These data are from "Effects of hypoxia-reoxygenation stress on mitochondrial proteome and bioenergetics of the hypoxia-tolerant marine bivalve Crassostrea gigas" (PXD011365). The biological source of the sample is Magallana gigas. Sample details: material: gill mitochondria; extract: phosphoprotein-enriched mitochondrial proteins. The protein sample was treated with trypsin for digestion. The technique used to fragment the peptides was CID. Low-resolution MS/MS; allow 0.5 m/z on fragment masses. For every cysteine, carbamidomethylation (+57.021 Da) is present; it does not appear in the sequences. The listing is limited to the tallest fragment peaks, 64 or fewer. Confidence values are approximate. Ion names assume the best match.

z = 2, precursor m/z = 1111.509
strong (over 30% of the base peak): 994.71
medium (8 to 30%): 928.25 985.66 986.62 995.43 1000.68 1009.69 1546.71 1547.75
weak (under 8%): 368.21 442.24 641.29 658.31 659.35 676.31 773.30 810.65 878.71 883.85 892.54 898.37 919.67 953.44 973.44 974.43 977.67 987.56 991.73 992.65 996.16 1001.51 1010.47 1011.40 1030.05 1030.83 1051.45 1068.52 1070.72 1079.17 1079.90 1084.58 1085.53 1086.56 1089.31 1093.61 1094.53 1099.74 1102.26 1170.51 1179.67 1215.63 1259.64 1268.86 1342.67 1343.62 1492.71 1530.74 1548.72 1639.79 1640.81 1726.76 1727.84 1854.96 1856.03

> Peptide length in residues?
Residue count: 18.

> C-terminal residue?
Tryptophan (W).

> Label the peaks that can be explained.
368.21 y2 +YW; 973.44 y7; 1215.63 y9 +IE; 1546.71 y12 +PFS; 994.71 y16(2+); 1030.05 y17(2+) +A; 676.31 b6; 773.30 b7 +P; 1492.71 b13; 1639.79 b14 +F; 1726.76 b15 +S; 1854.96 b16 +Q; 928.25 b16(2+); 1009.69 b17(2+) +Y; 1085.53 y8-NH3; 985.66 y16-H2O(2+); 658.31 b6-H2O; 1000.68 b17-H2O(2+); 892.54 a8; 1086.56 y8-NH3+i; 1640.81 b14+i; 1727.84 b15+i; 1856.03 b16+i

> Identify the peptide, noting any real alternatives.
YAPNTEPFSIEKDFSQYW, firm, 99%